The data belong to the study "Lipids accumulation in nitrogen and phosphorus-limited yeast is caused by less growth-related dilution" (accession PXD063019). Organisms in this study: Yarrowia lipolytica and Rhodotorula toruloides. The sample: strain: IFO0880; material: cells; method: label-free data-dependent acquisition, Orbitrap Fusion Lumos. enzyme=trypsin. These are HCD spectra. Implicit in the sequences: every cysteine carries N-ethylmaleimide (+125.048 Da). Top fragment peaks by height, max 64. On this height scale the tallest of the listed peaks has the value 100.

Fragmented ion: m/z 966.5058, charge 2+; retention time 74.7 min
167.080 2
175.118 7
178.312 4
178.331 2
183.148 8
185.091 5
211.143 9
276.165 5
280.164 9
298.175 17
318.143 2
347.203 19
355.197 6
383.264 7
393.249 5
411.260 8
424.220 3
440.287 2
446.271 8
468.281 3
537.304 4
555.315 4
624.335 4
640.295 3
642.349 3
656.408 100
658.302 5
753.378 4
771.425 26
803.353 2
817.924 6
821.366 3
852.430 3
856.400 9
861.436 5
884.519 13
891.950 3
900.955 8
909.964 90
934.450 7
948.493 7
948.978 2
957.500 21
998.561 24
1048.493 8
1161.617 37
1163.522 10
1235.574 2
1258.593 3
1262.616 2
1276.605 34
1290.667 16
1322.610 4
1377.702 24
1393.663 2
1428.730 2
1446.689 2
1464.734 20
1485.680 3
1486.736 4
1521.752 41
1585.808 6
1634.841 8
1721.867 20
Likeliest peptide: IPSLGSSEYNLDPIVATR
Est. probability: 0.99
Elemental formula: C85H138N22O29 | Error: -1.5 ppm | Bonds covered: 15 of 17 | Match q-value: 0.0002 | Taxon: Rhodotorula toruloides | Measured neutral mass: 1930.997 Da | Stretches of unproven order: L11-D12, P13-I14
Fragment assignments: y1 (175.12) | y2 (276.17) | y3 (347.20) | y4 (446.27) | y6 (656.41) | y8 (884.52) | y9 (998.56) | y10 (1161.62) | y11 (1290.67) | y12 (1377.70) | y13 (1464.73) | y14 (1521.75) | y15 (1634.84) | y15++ (817.92) | y16 (1721.87) | y16++ (861.44) | y17++ (909.96) | b2 (211.14) | b3 (298.18) | b4 (411.26) | b5 (468.28) | b6 (555.32) | b7 (642.35) | b9 (934.45) | b10 (1048.49) | b12 (1276.61) | b14 (1486.74) | b15 (1585.81) | y16-H2O++ (852.43) | y17-H2O++ (900.96) | b3-H2O (280.16) | b4-H2O (393.25) | b6-H2O (537.30) | b7-H2O (624.34) | b8-H2O (753.38) | b12-H2O (1258.59) | a2 (183.15) | a4 (383.26) | a5 (440.29) | precursor-H2O++ (957.50) | internal PS-H2O (167.08) | internal PS (185.09) | internal PSLG (355.20)